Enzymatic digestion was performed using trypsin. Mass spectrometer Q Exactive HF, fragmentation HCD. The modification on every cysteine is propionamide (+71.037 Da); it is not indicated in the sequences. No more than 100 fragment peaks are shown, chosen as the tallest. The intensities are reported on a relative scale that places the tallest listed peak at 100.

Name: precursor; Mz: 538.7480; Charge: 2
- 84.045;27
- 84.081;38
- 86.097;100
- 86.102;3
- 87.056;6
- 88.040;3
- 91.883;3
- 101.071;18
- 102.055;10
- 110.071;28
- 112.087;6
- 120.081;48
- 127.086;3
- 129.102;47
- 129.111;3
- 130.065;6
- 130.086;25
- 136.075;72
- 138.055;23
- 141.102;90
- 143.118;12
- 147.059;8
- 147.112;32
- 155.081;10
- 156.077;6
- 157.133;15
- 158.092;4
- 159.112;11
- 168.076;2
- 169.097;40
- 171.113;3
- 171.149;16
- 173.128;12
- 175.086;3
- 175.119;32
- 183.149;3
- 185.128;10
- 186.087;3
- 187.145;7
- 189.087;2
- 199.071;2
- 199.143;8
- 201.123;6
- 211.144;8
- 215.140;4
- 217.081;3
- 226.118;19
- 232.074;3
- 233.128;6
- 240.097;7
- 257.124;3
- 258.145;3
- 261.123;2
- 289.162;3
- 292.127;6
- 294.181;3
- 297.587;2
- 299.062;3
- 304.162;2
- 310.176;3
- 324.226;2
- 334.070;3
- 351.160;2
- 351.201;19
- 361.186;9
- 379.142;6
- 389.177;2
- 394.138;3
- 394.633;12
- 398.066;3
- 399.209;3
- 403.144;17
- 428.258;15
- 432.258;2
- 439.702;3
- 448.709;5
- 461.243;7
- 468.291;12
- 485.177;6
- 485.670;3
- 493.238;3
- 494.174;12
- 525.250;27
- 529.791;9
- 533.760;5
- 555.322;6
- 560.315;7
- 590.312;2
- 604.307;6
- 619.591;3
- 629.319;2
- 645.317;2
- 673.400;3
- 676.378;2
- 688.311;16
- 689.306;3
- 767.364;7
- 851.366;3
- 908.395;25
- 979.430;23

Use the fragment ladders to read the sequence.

Taking the precursor at m/z 538.7480 with its charge of 2+, we get a neutral mass of 1075.481 Da.

y series, C-terminal residue first, counted from water plus a proton (19.018):
y1 147.112: +128.094 = K
y2 294.181: +147.069 = F
y3 351.201: +57.020 = G
y4 525.250: +174.049 = C(+71.04)
y5 688.311: +163.061 = Y
y6 851.366: +163.055 = Y
y7 908.395: +57.029 = G
y8 979.430: +71.035 = A
The gap from the last y ion to the whole peptide (MH+) is 97.06, which corresponds to P

b series from the N-terminal end, starting value H+ (1.007):
b2 169.097: +168.090 = a gap that could be A + P
b3 226.118: +57.021 = G
b4 389.177: +163.059 = Y

This spectrum was matched to PAGYYCGFK, which has a computed mass of 1075.480 Da.

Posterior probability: 99%
Annotation: 84.081 K-NH3 immonium; 120.081 F immonium; 129.102 y1-H2O; 130.086 y1-NH3; 136.075 Y immonium; 141.102 a2; 147.112 y1; 169.097 b2; 226.118 b3; 292.127 AGY internal; 294.181 y2; 351.201 y3; 361.186 a4; 379.142 CGF internal; 389.177 b4; 525.250 y4; 688.311 y5; 851.366 y6; 908.395 y7; 979.430 y8